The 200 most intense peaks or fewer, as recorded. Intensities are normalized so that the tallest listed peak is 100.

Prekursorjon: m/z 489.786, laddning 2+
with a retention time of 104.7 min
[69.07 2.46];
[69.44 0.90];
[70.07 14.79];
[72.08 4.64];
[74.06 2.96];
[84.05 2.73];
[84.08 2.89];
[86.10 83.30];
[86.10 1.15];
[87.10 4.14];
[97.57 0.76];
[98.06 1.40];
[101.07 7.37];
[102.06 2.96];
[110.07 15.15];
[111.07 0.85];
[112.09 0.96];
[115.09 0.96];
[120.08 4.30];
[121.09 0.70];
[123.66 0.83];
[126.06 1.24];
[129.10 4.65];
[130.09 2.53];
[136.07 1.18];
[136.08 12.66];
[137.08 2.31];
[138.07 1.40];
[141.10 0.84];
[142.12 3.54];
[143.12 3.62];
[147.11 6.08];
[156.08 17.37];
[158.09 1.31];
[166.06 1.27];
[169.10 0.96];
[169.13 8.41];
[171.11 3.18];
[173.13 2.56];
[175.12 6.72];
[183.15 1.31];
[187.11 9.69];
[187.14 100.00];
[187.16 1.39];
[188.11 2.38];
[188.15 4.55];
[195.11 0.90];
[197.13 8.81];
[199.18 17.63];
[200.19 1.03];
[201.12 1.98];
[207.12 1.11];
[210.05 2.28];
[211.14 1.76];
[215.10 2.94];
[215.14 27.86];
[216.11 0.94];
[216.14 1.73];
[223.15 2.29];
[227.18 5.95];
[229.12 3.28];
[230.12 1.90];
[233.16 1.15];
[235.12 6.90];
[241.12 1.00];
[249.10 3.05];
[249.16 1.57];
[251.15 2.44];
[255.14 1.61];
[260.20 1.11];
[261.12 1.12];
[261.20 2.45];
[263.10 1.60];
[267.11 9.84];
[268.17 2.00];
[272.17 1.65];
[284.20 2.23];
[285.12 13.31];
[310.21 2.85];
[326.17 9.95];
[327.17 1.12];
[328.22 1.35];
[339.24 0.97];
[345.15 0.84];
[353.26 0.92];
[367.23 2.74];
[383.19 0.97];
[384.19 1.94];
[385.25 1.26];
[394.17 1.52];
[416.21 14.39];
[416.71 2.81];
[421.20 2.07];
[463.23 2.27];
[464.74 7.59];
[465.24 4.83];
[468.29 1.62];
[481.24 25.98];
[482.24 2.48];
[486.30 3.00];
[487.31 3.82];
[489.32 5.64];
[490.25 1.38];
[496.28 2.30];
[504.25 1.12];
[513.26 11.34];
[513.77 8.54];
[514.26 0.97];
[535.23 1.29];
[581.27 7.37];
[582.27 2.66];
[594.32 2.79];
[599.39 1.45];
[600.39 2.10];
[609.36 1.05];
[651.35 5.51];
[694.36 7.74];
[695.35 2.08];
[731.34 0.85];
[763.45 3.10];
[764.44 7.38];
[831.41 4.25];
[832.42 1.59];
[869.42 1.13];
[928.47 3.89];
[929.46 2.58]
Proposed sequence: TIIGLPVEH (firm, 99%)
Mods: none; Formula: C45H75N11O13; Explained intensity: 63%; Bonds covered: 7 of 8; Precursor neutral mass: 977.557 Da; Specificity: one end was not made by the enzyme
Ions assigned:
  187.14 a_2+
  86.10 imm(L/I)
  215.14 b_2+
  481.24 y_4+
  199.18 internal-II-CO
  156.08 y_1+
  110.07 imm(H)
  70.07 imm(P)
  285.12 y_2+
  326.17 y_6++
  267.11 y_2-H2O+
  197.13 b_2-H2O+
  764.44 y_7+
  227.18 internal-II
  651.35 y_6+
  72.08 imm(V)
  188.15 a_2+ isotope
  87.10 imm(L/I) isotope
  143.12 internal-IG-CO
  229.12 internal-VE
  171.11 internal-IG
  102.06 imm(E)
  74.06 a_1+
  310.21 b_3-H2O+
  594.32 y_5+
  367.23 b_4-H2O+
  84.05 imm(E-H2O)
  482.24 y_4+ isotope
  463.23 y_4-H2O+
  284.20 internal-IIG
  268.17 internal-GLP
  201.12 internal-VE-CO
  384.19 y_3+
  211.14 internal-LP
  216.14 b_2+ isotope
  138.07 y_1-H2O+
  328.22 b_3+
  183.15 internal-LP-CO
  385.25 b_4+
  200.19 internal-II-CO isotope
  241.12 y_4++
  111.07 imm(H) isotope

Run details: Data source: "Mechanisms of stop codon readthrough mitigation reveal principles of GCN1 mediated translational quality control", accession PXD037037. The study's record names Caenorhabditis elegans and Homo sapiens. Protease used: trypsin. Instrument: Q Exactive HF; fragmentation: HCD.